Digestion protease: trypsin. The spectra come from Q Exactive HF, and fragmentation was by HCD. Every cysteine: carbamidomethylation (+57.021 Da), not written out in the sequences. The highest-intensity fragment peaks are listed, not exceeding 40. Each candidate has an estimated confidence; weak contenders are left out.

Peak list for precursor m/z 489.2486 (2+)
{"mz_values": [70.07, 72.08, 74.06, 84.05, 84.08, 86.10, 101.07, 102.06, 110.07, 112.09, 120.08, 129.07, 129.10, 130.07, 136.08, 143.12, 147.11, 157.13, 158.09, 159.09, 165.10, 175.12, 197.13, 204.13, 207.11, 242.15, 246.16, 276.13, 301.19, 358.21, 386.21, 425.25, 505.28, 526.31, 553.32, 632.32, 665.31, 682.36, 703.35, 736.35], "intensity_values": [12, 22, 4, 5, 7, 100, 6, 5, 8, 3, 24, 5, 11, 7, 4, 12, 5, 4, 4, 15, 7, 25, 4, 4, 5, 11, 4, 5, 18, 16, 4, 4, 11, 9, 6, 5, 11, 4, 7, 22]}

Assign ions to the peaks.
147.11 = y1 +K | 204.13 = y2 +G | 301.19 = y3 +P | 358.21 = y4 +G | 505.28 = y5 +F | 665.31 = y6 +C | 736.35 = y7 +A | 129.07 = b2 +AG | 242.15 = b3 +I | 129.10 = y1-H2O | 101.07 = a2 | 70.07 = P immonium | 84.08 = K-NH3 immonium | 86.10 = L/I immonium | 120.08 = F immonium

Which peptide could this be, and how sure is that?
AGIACFGPGK (99%)

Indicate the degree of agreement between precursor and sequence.
The m/z calculates to 489.2473, so the error is +2.7 ppm.

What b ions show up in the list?
b2 and b3.

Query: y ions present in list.
y1, y2, y3, y4, y5, y6 and y7.